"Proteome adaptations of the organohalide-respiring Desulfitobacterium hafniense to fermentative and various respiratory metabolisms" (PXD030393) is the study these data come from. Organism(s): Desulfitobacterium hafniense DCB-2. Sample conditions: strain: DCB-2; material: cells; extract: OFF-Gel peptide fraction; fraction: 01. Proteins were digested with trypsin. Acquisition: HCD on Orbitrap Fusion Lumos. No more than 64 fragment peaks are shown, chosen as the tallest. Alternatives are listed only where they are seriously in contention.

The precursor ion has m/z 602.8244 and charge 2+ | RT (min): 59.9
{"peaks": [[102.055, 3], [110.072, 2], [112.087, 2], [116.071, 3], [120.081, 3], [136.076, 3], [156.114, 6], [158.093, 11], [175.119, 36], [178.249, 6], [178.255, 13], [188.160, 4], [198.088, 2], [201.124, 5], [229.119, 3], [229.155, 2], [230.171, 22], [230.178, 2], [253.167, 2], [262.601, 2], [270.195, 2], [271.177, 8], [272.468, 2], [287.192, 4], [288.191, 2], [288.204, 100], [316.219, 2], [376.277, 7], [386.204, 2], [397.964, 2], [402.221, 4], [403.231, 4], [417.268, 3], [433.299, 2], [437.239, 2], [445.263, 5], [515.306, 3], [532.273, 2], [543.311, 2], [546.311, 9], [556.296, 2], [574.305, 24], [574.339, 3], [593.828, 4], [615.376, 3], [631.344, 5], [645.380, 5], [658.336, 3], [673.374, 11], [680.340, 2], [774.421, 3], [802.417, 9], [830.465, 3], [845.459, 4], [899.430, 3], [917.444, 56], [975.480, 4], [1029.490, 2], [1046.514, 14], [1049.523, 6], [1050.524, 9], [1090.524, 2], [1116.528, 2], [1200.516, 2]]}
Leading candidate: [+229.1629]-GGTEVEN[+0.9840]LR
Confidence in the match: 0.99
Close rivals: none
Molecular formula: C47[13C]4H86N13[15N]O19
Error: +3.7 ppm
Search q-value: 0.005
Taxon: Desulfitobacterium hafniense
Measured neutral mass: 1203.634 Da
Annotation: 102.055 -> imm. E | 112.087 -> imm. R-NH3 | 158.093 -> y1-NH3 | 175.119 -> y1 | 201.124 -> internal EV-CO | 229.119 -> internal EV | 230.171 -> whole tag | 270.195 -> y2-H2O | 271.177 -> y2-NH3 | 287.192 -> b1 | 288.204 -> y2 | 316.219 -> a2 | 386.204 -> y3-NH3 | 403.231 -> y3 | 417.268 -> a3 | 445.263 -> b3 | 532.273 -> y4 | 546.311 -> a4 | 556.296 -> b4-H2O | 574.305 -> b4 | 631.344 -> y5 | 645.380 -> a5 | 673.374 -> b5 | 774.421 -> a6 | 802.417 -> b6 | 899.430 -> b7-H2O | 917.444 -> b7